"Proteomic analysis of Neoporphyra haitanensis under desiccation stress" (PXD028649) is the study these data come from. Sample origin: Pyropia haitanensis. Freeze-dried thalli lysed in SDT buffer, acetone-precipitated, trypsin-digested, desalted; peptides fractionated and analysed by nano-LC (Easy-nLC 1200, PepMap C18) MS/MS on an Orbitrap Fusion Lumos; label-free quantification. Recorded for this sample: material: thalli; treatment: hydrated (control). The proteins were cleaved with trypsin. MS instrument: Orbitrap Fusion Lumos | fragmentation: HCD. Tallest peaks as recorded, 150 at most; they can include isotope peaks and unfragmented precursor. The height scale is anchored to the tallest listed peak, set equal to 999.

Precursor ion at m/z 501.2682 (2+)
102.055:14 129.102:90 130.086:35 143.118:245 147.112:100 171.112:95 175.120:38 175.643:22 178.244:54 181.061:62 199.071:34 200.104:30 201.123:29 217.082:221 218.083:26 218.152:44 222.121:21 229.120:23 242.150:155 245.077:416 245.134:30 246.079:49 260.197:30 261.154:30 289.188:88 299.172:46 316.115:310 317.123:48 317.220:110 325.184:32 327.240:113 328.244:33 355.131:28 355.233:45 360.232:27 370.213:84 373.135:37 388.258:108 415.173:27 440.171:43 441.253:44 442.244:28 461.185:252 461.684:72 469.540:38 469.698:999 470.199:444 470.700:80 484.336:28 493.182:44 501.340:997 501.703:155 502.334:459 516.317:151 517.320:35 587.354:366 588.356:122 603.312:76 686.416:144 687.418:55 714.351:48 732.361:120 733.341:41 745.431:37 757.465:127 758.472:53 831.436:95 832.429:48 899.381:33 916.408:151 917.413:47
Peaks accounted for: 147.112 is y1 +K, 218.152 is y2 +A, 289.188 is y3 +A, 388.258 is y4 +V, 516.317 is y6 +GA, 587.354 is y7 +A, 686.416 is y8 +V, 757.465 is y9 +A, 245.077 is b2 +DE, 316.115 is b3 +A, 129.102 is y1-H2O, 130.086 is y1-NH3, 201.123 is y2-NH3, 217.082 is a2, 200.104 is internal-AGA, 242.150 is internal-AVA, 299.172 is internal-AVAG, 102.055 is imm. E, 218.083 is a2 13C, 246.079 is b2 13C, 517.320 is y6 13C, 588.356 is y7 13C, 687.418 is y8 13C, 758.472 is y9 13C
Ranked matches: {"DEAVAGAVAAK": "firm, 99%"}
PTMs: none | Calculated monoisotopic mass: 1000.5189 Da | Precursor mass error: +2.9 ppm | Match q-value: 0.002 | Observed mass: 1000.522 Da